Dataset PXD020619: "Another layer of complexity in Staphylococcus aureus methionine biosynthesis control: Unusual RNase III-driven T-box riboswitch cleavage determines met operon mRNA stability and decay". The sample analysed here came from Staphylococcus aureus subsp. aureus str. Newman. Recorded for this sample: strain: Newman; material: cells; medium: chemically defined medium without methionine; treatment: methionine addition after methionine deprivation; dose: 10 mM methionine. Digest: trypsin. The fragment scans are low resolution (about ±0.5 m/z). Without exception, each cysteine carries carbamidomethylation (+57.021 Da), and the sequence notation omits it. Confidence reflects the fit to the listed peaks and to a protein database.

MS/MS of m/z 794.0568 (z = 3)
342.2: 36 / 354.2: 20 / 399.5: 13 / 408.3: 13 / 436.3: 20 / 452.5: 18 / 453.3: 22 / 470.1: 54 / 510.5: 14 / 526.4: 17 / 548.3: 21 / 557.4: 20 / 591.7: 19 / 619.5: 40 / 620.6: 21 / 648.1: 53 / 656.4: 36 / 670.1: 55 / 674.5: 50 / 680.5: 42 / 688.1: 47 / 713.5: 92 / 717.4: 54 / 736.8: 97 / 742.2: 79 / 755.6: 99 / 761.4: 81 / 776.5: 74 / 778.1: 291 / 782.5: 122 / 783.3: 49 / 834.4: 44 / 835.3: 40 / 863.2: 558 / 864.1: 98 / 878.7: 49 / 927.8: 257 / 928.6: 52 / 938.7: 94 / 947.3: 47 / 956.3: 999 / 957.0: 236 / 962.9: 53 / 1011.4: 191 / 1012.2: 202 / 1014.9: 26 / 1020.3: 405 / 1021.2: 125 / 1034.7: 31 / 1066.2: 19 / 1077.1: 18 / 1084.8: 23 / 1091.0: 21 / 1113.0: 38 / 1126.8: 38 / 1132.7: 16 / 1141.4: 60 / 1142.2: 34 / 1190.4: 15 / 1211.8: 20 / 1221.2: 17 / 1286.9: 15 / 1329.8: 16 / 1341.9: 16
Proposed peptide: VGGQQGEGIESTGEIFATAMNRK (99%)
Modifications: none
Chemical formula: C99H162N30O36S
Theoretical neutral mass: 2379.1489 Da
Explained intensity: 61%
Bonds covered: 12 of 22
Protein match: Pyruvate flavodoxin ferredoxin oxidoreductase, alpha subunit (porA, A0A0H3K8F3)
Organism: Staphylococcus aureus
Peak annotations:
342.2: 36 (b4) / 354.2: 20 (unassigned) / 399.5: 13 (unassigned) / 408.3: 13 (unassigned) / 436.3: 20 (unassigned) / 452.5: 18 (unassigned) / 453.3: 22 (b5-NH3) / 470.1: 54 (unassigned) / 510.5: 14 (unassigned) / 526.4: 17 (unassigned) / 548.3: 21 (y4) / 557.4: 20 (unassigned) / 591.7: 19 (unassigned) / 619.5: 40 (unassigned) / 620.6: 21 (unassigned) / 648.1: 53 (unassigned) / 656.4: 36 (b7) / 670.1: 55 (y12(2+)) / 674.5: 50 (unassigned) / 680.5: 42 (unassigned) / 688.1: 47 (unassigned) / 713.5: 92 (b8 or y13(2+)) / 717.4: 54 (unassigned) / 736.8: 97 (unassigned) / 742.2: 79 (unassigned) / 755.6: 99 (unassigned) / 761.4: 81 (y22(3+)) / 776.5: 74 (unassigned) / 778.1: 291 (y14(2+)) / 782.5: 122 (unassigned) / 783.3: 49 (unassigned) / 834.4: 44 (y15(2+)) / 835.3: 40 (unassigned) / 863.2: 558 (y16(2+)) / 864.1: 98 (unassigned) / 878.7: 49 (unassigned) / 927.8: 257 (y17(2+)) / 928.6: 52 (unassigned) / 938.7: 94 (y8) / 947.3: 47 (y18-H2O(2+)) / 956.3: 999 (y18(2+)) / 957.0: 236 (unassigned) / 962.9: 53 (unassigned) / 1011.4: 191 (y19-H2O(2+)) / 1012.2: 202 (unassigned) / 1014.9: 26 (unassigned) / 1020.3: 405 (y19(2+)) / 1021.2: 125 (unassigned) / 1034.7: 31 (y9-NH3) / 1066.2: 19 (unassigned) / 1077.1: 18 (unassigned) / 1084.8: 23 (unassigned) / 1091.0: 21 (unassigned) / 1113.0: 38 (y21(2+)) / 1126.8: 38 (unassigned) / 1132.7: 16 (unassigned) / 1141.4: 60 (y22(2+)) / 1142.2: 34 (unassigned) / 1190.4: 15 (unassigned) / 1211.8: 20 (unassigned) / 1221.2: 17 (unassigned) / 1286.9: 15 (unassigned) / 1329.8: 16 (b14) / 1341.9: 16 (unassigned)